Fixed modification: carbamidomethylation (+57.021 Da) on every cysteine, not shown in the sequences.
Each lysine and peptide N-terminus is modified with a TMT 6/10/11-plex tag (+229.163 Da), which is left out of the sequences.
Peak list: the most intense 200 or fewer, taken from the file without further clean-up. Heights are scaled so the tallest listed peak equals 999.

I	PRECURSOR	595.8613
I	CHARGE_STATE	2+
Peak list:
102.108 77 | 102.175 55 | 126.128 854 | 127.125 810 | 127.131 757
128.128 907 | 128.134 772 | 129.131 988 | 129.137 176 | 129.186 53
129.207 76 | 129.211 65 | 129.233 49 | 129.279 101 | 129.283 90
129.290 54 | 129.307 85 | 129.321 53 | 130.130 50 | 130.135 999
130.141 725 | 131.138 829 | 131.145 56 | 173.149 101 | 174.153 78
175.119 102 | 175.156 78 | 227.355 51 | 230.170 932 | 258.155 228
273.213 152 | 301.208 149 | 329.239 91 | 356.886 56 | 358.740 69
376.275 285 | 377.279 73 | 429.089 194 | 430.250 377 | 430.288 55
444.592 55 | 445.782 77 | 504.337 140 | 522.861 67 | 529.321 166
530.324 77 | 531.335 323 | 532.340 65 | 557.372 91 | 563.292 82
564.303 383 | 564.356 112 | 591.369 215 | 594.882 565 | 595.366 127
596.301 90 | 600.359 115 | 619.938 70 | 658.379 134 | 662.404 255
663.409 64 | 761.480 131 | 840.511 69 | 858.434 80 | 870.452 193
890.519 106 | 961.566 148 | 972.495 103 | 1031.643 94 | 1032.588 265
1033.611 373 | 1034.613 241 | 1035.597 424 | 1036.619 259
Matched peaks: 126.128: reporter; 127.125: reporter; 127.131: reporter; 128.128: reporter; 128.134: reporter; 129.131: reporter; 129.137: reporter; 130.130: reporter; 130.135: reporter; 130.141: reporter; 131.138: reporter; 131.145: reporter; 230.170: cleaved tag; 273.213: a(1); 301.208: b(1); 376.275: y(1); 377.279: y(1) isotope; 430.250: b(2); 504.337: y(2); 529.321: b(3); 530.324: b(3) isotope; 591.369: y(3); 600.359: b(4); 662.404: y(4); 663.409: y(4) isotope; 761.480: y(5); 890.519: y(6)
Sequence: AEVASQK [99%]
Mods: only the fixed ones; Monoisotopic mass: 1189.7072 Da; Share of listed intensity explained: 64%; Cleavages seen: 6 of 6; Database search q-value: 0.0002; Taxon: Rattus norvegicus

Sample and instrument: The sample derives from Rattus norvegicus. Cleaved with trypsin. The peptides were measured on LTQ Orbitrap Elite.